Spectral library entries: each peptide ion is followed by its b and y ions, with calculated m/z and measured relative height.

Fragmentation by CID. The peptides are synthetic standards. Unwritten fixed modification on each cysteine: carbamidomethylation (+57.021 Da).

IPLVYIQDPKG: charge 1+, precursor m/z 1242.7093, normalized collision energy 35
423.2966 / 3 "b_4"; 544.2725 / 3 "y_5"; 586.3599 / 16 "b_5"; 657.3566 / 4 "y_6"; 699.4440 / 13 "b_6";
820.4199 / 7 "y_7"; 827.5026 / 11 "b_7"; 919.4883 / 5 "y_8"; 942.5295 / 100 "b_8"; 1032.5724 / 4 "y_9";
1129.6252 / 2 "y_10"; 1167.6772 / 4 "b_10"

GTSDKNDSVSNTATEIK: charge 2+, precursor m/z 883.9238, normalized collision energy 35
260.1969 / 9 "y_2"; 361.1354 / 2 "b_4"; 389.2395 / 7 "y_3"; 403.1698 / 11 "b_8(2+)"; 432.2271 / 9 "y_8(2+)";
481.7613 / 9 "y_9(2+)"; 490.2871 / 15 "y_4"; 496.2200 / 9 "b_10(2+)"; 525.2773 / 9 "y_10(2+)"; 553.2415 / 7 "b_11(2+)";
561.3243 / 22 "y_5"; 582.7908 / 13 "y_11(2+)"; 603.2733 / 28 "b_6"; 639.8123 / 17 "y_12(2+)"; 662.3719 / 22 "y_6";
689.8077 / 11 "b_14(2+)"; 703.8597 / 41 "y_13(2+)"; 718.3002 / 70 "b_7"; 754.3290 / 24 "b_15(2+)"; 761.3732 / 22 "y_14(2+)";
776.4149 / 41 "y_7"; 805.3323 / 52 "b_8"; 810.8710 / 15 "b_16(2+)"; 855.4130 / 17 "y_16(2+)"; 863.4469 / 80 "y_8";
904.4007 / 20 "b_9"; 962.5153 / 35 "y_9"; 991.4327 / 17 "b_10"; 1049.5474 / 100 "y_10"; 1105.4756 / 11 "b_11";
1164.5742 / 50 "y_11"; 1206.5233 / 15 "b_12"; 1277.5604 / 17 "b_13"; 1278.6172 / 100 "y_12"; 1378.6080 / 9 "b_14";
1406.7122 / 4 "y_13"; 1507.6506 / 15 "b_15"; 1620.7347 / 7 "b_16"

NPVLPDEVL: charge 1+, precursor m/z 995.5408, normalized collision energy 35
311.1714 / 7 "b_3"; 424.2554 / 17 "b_4"; 521.3082 / 9 "b_5"; 572.2926 / 82 "y_5"; 636.3351 / 3 "b_6";
685.3767 / 47 "y_6"; 765.3777 / 25 "b_7"; 784.4451 / 3 "y_7"; 864.4462 / 100 "b_8"; 881.4979 / 26 "y_8"

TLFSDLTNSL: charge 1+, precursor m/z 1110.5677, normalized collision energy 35
434.2245 / 2 "y_4"; 547.3086 / 5 "y_5"; 564.2664 / 4 "b_5"; 677.3505 / 22 "b_6"; 749.3676 / 9 "y_7";
778.3981 / 22 "b_7"; 892.4411 / 24 "b_8"; 896.4360 / 34 "y_8"; 979.4731 / 100 "b_9"

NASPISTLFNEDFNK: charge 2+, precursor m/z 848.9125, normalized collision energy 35
273.1194 / 3 "b_3"; 370.1721 / 2 "b_4"; 408.2242 / 3 "y_3"; 483.2562 / 6 "b_5"; 523.2511 / 12 "y_4";
570.2882 / 5 "b_6"; 607.7880 / 1 "y_10(2+)"; 652.2937 / 6 "y_5"; 664.3301 / 3 "y_11(2+)"; 671.3359 / 5 "b_7";
712.8564 / 100 "y_12(2+)"; 756.3724 / 59 "y_13(2+)"; 766.3366 / 27 "y_6"; 784.4199 / 16 "b_8"; 791.8910 / 9 "y_14(2+)";
913.4050 / 27 "y_7"; 931.4883 / 5 "b_9"; 1026.4891 / 15 "y_8"; 1045.5312 / 3 "b_10"; 1127.5367 / 9 "y_9";
1174.5739 / 7 "b_11"; 1214.5688 / 20 "y_10"; 1289.6008 / 4 "b_12"; 1424.7056 / 50 "y_12"; 1436.6692 / 4 "b_13";
1511.7377 / 7 "y_13"; 1550.7122 / 3 "b_14"

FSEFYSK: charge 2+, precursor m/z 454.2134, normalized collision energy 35
147.1128 / 1 "y_1"; 234.1448 / 6 "y_2"; 235.1077 / 30 "b_2"; 364.1503 / 4 "b_3"; 397.2082 / 9 "y_3";
511.2187 / 2 "b_4"; 544.2766 / 25 "y_4"; 673.3192 / 100 "y_5"; 674.2820 / 26 "b_5"; 760.3512 / 43 "y_6";
761.3141 / 14 "b_6"

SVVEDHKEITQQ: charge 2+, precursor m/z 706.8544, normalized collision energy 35
286.1761 / 18 "b_3"; 334.1559 / 3 "b_6(2+)"; 376.1827 / 2 "y_3"; 398.2034 / 2 "b_7(2+)"; 415.2187 / 14 "b_4";
442.2352 / 20 "y_7(2+)"; 462.7247 / 7 "b_8(2+)"; 489.2667 / 13 "y_4"; 499.7487 / 21 "y_8(2+)"; 519.2667 / 7 "b_9(2+)";
530.2457 / 29 "b_5"; 564.2700 / 24 "y_9(2+)"; 613.8042 / 100 "y_10(2+)"; 618.3093 / 27 "y_5"; 633.8199 / 5 "b_11(2+)";
663.3384 / 29 "y_11(2+)"; 667.3046 / 47 "b_6"; 746.4043 / 32 "y_6"; 795.3995 / 7 "b_7"; 883.4632 / 63 "y_7";
924.4421 / 29 "b_8"; 998.4902 / 37 "y_8"; 1127.5327 / 24 "y_9"; 1138.5739 / 3 "b_10"; 1226.6012 / 7 "y_10"